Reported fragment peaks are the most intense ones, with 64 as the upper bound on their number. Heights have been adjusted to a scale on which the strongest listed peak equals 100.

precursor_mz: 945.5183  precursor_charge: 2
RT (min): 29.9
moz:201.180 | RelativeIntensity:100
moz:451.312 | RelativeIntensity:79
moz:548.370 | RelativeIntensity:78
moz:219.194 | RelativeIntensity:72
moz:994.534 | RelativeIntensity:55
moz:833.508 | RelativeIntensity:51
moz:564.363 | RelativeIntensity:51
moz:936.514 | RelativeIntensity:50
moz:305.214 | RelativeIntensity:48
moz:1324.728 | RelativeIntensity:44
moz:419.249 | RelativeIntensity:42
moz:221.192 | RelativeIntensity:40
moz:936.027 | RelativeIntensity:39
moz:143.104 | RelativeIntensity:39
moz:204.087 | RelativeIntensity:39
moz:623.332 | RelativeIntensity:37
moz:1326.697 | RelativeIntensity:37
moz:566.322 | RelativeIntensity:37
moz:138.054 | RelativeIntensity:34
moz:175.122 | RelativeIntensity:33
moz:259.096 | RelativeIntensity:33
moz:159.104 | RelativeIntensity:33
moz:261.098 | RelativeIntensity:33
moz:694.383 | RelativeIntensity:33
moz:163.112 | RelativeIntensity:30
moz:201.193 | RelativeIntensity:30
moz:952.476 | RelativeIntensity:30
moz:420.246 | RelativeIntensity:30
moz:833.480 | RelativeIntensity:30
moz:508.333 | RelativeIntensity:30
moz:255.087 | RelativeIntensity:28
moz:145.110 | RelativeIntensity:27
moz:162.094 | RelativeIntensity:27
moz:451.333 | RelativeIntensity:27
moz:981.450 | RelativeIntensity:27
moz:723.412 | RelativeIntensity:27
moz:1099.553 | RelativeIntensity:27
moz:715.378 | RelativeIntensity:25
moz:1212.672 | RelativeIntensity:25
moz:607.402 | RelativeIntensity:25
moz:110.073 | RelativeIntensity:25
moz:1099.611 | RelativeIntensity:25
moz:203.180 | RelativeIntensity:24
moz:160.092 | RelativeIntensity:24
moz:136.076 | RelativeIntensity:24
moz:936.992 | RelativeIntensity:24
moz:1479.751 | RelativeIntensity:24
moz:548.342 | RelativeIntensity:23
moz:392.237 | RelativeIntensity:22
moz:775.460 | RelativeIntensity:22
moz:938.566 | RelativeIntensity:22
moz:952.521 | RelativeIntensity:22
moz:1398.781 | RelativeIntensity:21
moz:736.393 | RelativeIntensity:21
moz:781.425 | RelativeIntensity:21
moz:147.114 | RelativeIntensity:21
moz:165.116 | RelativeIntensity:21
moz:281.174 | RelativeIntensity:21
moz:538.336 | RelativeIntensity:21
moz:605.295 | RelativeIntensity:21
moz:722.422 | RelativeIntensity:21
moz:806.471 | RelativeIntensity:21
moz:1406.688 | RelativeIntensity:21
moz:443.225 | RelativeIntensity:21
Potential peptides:
1) [+304.2054]-NFGVTEFINP[+15.9949]K[+304.2054]	90%
PTMs: an iTRAQ 8-plex tag on the N-terminus, oxidation on P10 and an iTRAQ 8-plex tag on K11
Precursor error: -15.2 ppm
Neutral mass: 1889.022 Da
Assigned peaks:
moz:201.180 | RelativeIntensity:100 | annotation:none
moz:451.312 | RelativeIntensity:79 | annotation:y1
moz:548.370 | RelativeIntensity:78 | annotation:none
moz:219.194 | RelativeIntensity:72 | annotation:none
moz:994.534 | RelativeIntensity:55 | annotation:none
moz:833.508 | RelativeIntensity:51 | annotation:none
moz:564.363 | RelativeIntensity:51 | annotation:y2
moz:936.514 | RelativeIntensity:50 | annotation:p-H2O^2+
moz:305.214 | RelativeIntensity:48 | annotation:tag ion
moz:1324.728 | RelativeIntensity:44 | annotation:y9
moz:419.249 | RelativeIntensity:42 | annotation:b1
moz:221.192 | RelativeIntensity:40 | annotation:none
moz:936.027 | RelativeIntensity:39 | annotation:none
moz:143.104 | RelativeIntensity:39 | annotation:none
moz:204.087 | RelativeIntensity:39 | annotation:none
moz:623.332 | RelativeIntensity:37 | annotation:none
moz:1326.697 | RelativeIntensity:37 | annotation:b9
moz:566.322 | RelativeIntensity:37 | annotation:b2
moz:138.054 | RelativeIntensity:34 | annotation:none
moz:175.122 | RelativeIntensity:33 | annotation:none
moz:259.096 | RelativeIntensity:33 | annotation:none
moz:159.104 | RelativeIntensity:33 | annotation:none
moz:261.098 | RelativeIntensity:33 | annotation:none
moz:694.383 | RelativeIntensity:33 | annotation:none
moz:163.112 | RelativeIntensity:30 | annotation:none
moz:201.193 | RelativeIntensity:30 | annotation:none
moz:952.476 | RelativeIntensity:30 | annotation:none
moz:420.246 | RelativeIntensity:30 | annotation:none
moz:833.480 | RelativeIntensity:30 | annotation:none
moz:508.333 | RelativeIntensity:30 | annotation:none
moz:255.087 | RelativeIntensity:28 | annotation:none
moz:145.110 | RelativeIntensity:27 | annotation:none
moz:162.094 | RelativeIntensity:27 | annotation:none
moz:451.333 | RelativeIntensity:27 | annotation:none
moz:981.450 | RelativeIntensity:27 | annotation:none
moz:723.412 | RelativeIntensity:27 | annotation:none
moz:1099.553 | RelativeIntensity:27 | annotation:b7
moz:715.378 | RelativeIntensity:25 | annotation:none
moz:1212.672 | RelativeIntensity:25 | annotation:b8
moz:607.402 | RelativeIntensity:25 | annotation:none
moz:110.073 | RelativeIntensity:25 | annotation:none
moz:1099.611 | RelativeIntensity:25 | annotation:none
moz:203.180 | RelativeIntensity:24 | annotation:none
moz:160.092 | RelativeIntensity:24 | annotation:none
moz:136.076 | RelativeIntensity:24 | annotation:none
moz:936.992 | RelativeIntensity:24 | annotation:none
moz:1479.751 | RelativeIntensity:24 | annotation:none
moz:548.342 | RelativeIntensity:23 | annotation:none
moz:392.237 | RelativeIntensity:22 | annotation:none
moz:775.460 | RelativeIntensity:22 | annotation:none
moz:938.566 | RelativeIntensity:22 | annotation:y5
moz:952.521 | RelativeIntensity:22 | annotation:b6
moz:1398.781 | RelativeIntensity:21 | annotation:none
moz:736.393 | RelativeIntensity:21 | annotation:none
moz:781.425 | RelativeIntensity:21 | annotation:none
moz:147.114 | RelativeIntensity:21 | annotation:none
moz:165.116 | RelativeIntensity:21 | annotation:none
moz:281.174 | RelativeIntensity:21 | annotation:none
moz:538.336 | RelativeIntensity:21 | annotation:a2
moz:605.295 | RelativeIntensity:21 | annotation:none
moz:722.422 | RelativeIntensity:21 | annotation:b4
moz:806.471 | RelativeIntensity:21 | annotation:none
moz:1406.688 | RelativeIntensity:21 | annotation:none
moz:443.225 | RelativeIntensity:21 | annotation:none

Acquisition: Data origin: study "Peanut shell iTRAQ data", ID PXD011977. Sample origin: Arachis hypogaea. The sample: run type: fraction series; material: shell; extract: high-pH reversed-phase peptide fraction; itraq channels: mixed treatment conditions. Proteins were cut into peptides with trypsin. Acquired on TripleTOF 5600.